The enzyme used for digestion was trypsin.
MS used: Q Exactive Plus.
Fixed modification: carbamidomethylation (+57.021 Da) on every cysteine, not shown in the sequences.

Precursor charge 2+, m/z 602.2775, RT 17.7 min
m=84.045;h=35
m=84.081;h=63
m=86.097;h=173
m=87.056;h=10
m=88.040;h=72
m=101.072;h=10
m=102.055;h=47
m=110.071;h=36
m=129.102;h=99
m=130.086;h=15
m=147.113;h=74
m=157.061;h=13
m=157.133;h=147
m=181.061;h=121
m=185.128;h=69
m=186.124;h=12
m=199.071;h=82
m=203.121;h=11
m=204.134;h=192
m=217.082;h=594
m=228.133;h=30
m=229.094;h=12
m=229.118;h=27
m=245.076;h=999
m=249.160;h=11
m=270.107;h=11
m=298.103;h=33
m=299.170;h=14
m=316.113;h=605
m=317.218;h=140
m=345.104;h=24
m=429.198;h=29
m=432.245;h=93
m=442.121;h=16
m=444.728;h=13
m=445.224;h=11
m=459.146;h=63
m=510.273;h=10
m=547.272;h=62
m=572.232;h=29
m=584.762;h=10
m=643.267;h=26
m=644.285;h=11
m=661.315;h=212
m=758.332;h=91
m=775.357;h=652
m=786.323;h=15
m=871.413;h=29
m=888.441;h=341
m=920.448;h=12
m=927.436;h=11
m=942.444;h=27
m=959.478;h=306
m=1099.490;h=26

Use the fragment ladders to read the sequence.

Precursor (2+) at m/z 602.2775: neutral mass 1202.540 Da.

Beginning at water plus a proton (19.018), read the y ions from the C-terminus:
y1 147.113: +128.095 = K
y2 204.134: +57.021 = G
y3 317.218: +113.084 = L/I
y4 432.245: +115.027 = D
y5 547.272: +115.027 = D
y6 661.315: +114.043 = N
y7 775.357: +114.042 = N
y8 888.441: +113.084 = L/I
y9 959.478: +71.037 = A
MH+ minus the last y ion: 244.07 = a gap that may be D + E, or M(+15.99) + P (this step gives no order)

b series | from N-terminus | start H+ (1.007):
b2 245.076: +244.069 = a gap that may be D + E, or M(+15.99) + P (this step gives no order)
b3 316.113: +71.037 = A
b4 429.198: +113.085 = L/I

Reading, N- to C-terminus: [244.069 Da]ALNNDDLGK (unresolved stretches are given as masses). Leu and Ile weigh the same, so both are written L.

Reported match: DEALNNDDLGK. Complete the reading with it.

- DE: calculated 244.070, observed 244.069
Total: 1202.542 Da calculated, 1202.540 Da from the precursor.

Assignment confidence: 99%
Interpreted peaks: 245.08 b2, 775.36 y7, 316.11 b3, 217.08 a2, 888.44 y8, 959.48 y9, 661.32 y6, 204.13 y2, 86.10 Imm-L/I, 157.13 int AL-28, 317.22 y3, 129.10 y1-18, 432.25 y4, 758.33 y7-17, 147.11 y1, 88.04 a1, 185.13 int AL, 459.15 int NNDD, 84.08 Imm-K-17, 547.27 y5, 102.06 Imm-E, 84.05 Imm-E-18, 298.10 b3-18, 228.13 int LN, 871.41 y8-17, 429.20 b4, 229.12 int DL, 942.44 y9-17, 345.10 int NDD, 130.09 y1-17, 299.17 int ALN, 444.73 y8^2, 229.09 int NN, 186.12 y2-18, 644.29 y6-17, 87.06 Imm-N